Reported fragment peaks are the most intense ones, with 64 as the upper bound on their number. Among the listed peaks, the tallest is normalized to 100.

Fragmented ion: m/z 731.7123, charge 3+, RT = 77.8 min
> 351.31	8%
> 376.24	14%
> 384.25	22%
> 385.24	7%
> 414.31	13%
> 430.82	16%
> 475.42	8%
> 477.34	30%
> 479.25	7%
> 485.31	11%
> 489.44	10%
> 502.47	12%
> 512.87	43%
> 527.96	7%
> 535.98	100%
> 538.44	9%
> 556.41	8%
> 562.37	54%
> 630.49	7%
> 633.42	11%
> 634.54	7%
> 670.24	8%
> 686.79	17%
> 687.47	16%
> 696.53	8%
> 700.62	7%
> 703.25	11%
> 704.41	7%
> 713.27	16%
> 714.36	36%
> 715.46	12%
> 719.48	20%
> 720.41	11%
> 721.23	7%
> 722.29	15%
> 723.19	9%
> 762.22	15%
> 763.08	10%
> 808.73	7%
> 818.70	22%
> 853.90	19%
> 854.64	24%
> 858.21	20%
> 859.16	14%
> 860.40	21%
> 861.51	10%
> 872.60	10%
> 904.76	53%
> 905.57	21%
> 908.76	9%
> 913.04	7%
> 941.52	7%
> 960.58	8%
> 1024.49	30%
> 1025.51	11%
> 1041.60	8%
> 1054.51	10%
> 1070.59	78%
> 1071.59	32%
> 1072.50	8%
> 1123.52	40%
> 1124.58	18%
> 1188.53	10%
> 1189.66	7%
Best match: [TMT6plex]-EMYNSLGVPLPGM[Oxidation]AEAIR, good, 90%
Modifications: a TMT 6/10/11-plex tag on the N-terminus and oxidation on M13
Matched intensity: 46%
Cleavages seen: 6 of 17
Species: Synechococcus sp.
Residues the ladder does not order: E1-N4, L6-G7, P9-L10, P11-A14, E15-R18
Assignments: y10^2 at 535.98 | y10 at 1070.59 | b8^2 at 562.37 | b7^2 at 512.87 | b8 at 1123.52 | y14^2 at 714.36 | y10 13C at 1071.59 | b7 at 1024.49 | y8 at 860.40 | b14^2 at 853.90 | b8 13C at 1124.58 | y8^2 at 430.82 | b7 13C at 1025.51 | y8 13C at 861.51 | y13^2 at 670.24

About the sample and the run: The sample originates from Synechococcus elongatus PCC 7942 = FACHB-805. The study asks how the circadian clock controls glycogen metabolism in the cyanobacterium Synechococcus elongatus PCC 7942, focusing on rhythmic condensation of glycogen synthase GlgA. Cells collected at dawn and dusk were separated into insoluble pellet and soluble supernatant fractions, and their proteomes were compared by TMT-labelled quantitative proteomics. Recorded for this sample: strain: PCC 7942; time: dawn; extract: soluble supernatant fraction. The protease used was trypsin. Data were collected with CID fragmentation on Orbitrap Fusion Lumos. Fragments were measured at unit resolution, so match them within 0.5 m/z.